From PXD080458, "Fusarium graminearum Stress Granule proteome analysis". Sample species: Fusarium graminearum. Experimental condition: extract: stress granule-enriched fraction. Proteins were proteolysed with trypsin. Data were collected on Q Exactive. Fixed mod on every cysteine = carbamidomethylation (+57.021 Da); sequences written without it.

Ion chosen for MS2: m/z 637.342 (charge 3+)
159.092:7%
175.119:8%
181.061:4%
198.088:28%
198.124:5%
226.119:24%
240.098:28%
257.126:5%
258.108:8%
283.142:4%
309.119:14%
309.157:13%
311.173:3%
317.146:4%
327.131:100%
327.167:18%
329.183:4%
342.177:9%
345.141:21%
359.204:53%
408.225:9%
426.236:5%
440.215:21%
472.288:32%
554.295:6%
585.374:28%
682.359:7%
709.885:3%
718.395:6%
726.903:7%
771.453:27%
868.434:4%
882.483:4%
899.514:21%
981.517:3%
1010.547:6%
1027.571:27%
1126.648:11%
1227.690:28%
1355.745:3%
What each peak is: 159.09 immonium W; 175.12 y1; 198.12 internal PQ-CO; 226.12 internal PQ; 240.10 b2-H2O; 257.13 internal QQ; 258.11 b2; 309.16 internal PQT-H2O; 311.17 internal QSI-H2O; 317.15 a3; 327.13 b3-H2O; 327.17 internal PQT; 329.18 internal QSI; 342.18 y3-NH3; 345.14 b3; 359.20 y3; 426.24 internal QSIP; 440.22 b4-H2O; 472.29 y4; 554.30 internal PQTVQ; 585.37 y5; 718.40 y12-NH3²⁺; 726.90 y12²⁺; 771.45 y6; 882.48 y7-NH3; 899.51 y7; 1010.55 y8-NH3; 1027.57 y8; 1126.65 y9; 1227.69 y10; 1355.75 y11
Best candidate: (ac)-SQSIPQTVQQWIIPSR
Posterior probability: 99%
Theoretical neutral mass: 1909.0058 Da; Share of listed intensity explained: 88%; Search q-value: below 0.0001; Source protein: Enoyl reductase (ER) domain-containing protein (FUG_LOCUS323973, A0A2H3FW58); Species: Gibberella zeae; Neutral mass: 1909.004 Da; Residues the ladder does not order: S1-Q2, P14-S15